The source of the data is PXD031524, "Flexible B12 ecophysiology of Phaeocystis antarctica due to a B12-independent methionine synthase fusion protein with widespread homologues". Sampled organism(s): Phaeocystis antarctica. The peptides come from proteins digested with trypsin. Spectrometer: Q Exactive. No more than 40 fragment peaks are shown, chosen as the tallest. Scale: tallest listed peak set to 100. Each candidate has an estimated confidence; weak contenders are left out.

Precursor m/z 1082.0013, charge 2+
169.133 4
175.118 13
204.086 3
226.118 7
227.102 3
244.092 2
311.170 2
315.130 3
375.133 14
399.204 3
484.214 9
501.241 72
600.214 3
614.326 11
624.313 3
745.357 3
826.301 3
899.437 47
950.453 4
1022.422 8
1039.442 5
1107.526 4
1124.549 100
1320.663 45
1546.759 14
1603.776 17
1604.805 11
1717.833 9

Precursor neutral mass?
2161.988 Da, from (m/z − 1.00728) × 2.

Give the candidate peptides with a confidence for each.
MDQANGPEPVPQPGMIPNDR (0.99)

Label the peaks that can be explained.
1124.549 (y10), 501.241 (y4), 899.437 (y8), 1320.663 (y12), 1603.776 (y15), 1546.759 (y14), 375.133 (b3), 175.118 (y1), 614.326 (y5), 1717.833 (y16), 484.214 (y4-NH3), 1022.422 (b10-NH3), 226.118 (PQ internal), 1039.442 (b10), 950.453 (y18-NH3++), 1107.526 (y10-NH3), 399.204 (PGMI internal), 826.301 (b8-NH3), 745.357 (y6), 624.313 (PQPGMI internal), 600.214 (b6-NH3), 315.130 (DQA internal), 227.102 (PE internal), 244.092 (DQ internal)